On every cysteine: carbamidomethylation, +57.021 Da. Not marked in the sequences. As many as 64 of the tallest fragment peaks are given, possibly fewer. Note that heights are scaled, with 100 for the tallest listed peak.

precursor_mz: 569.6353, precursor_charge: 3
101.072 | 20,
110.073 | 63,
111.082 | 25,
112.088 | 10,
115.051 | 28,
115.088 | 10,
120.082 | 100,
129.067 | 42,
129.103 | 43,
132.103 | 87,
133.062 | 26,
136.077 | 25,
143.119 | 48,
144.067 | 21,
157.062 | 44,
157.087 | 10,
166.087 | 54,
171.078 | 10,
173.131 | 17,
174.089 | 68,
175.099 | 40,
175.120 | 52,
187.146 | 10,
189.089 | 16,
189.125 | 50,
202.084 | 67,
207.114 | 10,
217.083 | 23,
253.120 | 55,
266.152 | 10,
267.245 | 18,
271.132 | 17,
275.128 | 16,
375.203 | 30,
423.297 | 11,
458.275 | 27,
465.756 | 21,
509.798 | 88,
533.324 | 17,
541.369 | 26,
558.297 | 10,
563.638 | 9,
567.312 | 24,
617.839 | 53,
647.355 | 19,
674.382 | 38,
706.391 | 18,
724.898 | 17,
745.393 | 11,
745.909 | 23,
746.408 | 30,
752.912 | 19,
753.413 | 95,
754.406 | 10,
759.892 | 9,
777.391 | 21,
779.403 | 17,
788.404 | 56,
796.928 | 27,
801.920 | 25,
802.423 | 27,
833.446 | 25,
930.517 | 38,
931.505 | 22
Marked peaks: 132.103 y1 +L, 189.125 y2 +G, 647.355 y6, 746.408 y7 +V, 833.446 y8 +S, 930.517 y9 +P, 465.756 y9++, 745.909 y14++, 217.083 b2 +TN[+0.9840], 777.391 b7, 759.892 b14++, 788.404 b15++ +G, 779.403 b15-H2O++, 189.089 a2, 563.638 p-H2O+++, 101.072 immonium Q, 112.088 immonium R-NH3, 120.082 immonium F
Peptide: TN[+0.9840]GVRTFPSVRQSSGL
Probability: 90%
Modifications: deamidation on N2
Theoretical neutral mass: 1705.8747 Da
Precursor error: +5.5 ppm
Share of listed intensity explained: 29%
Neutral mass: 1705.884 Da

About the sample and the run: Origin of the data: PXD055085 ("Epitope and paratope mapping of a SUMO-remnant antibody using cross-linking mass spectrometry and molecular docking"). The sample analysed here came from Oryctolagus sp. 'Rabbit_OD'. Recorded for this sample: material: purified SUMO-remnant antibody; treatment: cross-linked with NQTGG peptide (DSS). Digested with chymotrypsin.